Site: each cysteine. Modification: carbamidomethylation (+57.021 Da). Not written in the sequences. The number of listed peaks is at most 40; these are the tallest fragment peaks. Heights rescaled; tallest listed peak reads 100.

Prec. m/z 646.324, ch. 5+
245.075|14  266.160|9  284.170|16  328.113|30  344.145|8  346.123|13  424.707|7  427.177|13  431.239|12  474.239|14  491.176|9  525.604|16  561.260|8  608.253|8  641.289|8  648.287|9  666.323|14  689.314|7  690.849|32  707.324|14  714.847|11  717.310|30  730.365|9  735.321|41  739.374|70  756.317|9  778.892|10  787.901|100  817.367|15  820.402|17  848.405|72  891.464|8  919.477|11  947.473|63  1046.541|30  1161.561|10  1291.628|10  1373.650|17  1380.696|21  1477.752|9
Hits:
  RPCFSSLVVDETYVPPPFSDDKFIFHK (0.90)
Theoretical neutral mass: 3226.5798 Da | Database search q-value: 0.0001 | Stretches of unproven order: R1-F4, E11-V14, P17-I24, H26-K27
Fragment matches:
245.075|14 [internal DE]  266.160|9 [y2-18]  284.170|16 [y2]  328.113|30 [internal DET-18]  344.145|8 [internal VDE]  346.123|13 [internal DET]  424.707|7 [b7(2+)]  427.177|13 [unassigned]  431.239|12 [y3]  474.239|14 [b8(2+)]  491.176|9 [unassigned]  525.604|16 [y13(3+)]  561.260|8 [b4]  608.253|8 [unassigned]  641.289|8 [internal PPPFSD]  648.287|9 [b5]  666.323|14 [unassigned]  689.314|7 [unassigned]  690.849|32 [y11(2+)]  707.324|14 [a6]  714.847|11 [unassigned]  717.310|30 [b6-18]  730.365|9 [y12-18(2+)]  735.321|41 [b6]  739.374|70 [y12(2+)]  756.317|9 [unassigned]  778.892|10 [y13-18(2+)]  787.901|100 [y13(2+)]  817.367|15 [unassigned]  820.402|17 [unassigned]  848.405|72 [b7]  891.464|8 [unassigned]  919.477|11 [a8]  947.473|63 [b8]  1046.541|30 [b9]  1161.561|10 [b10]  1291.628|10 [unassigned]  1373.650|17 [b12-18]  1380.696|21 [y11]  1477.752|9 [y12]

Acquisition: Protein digestion was performed with trypsin.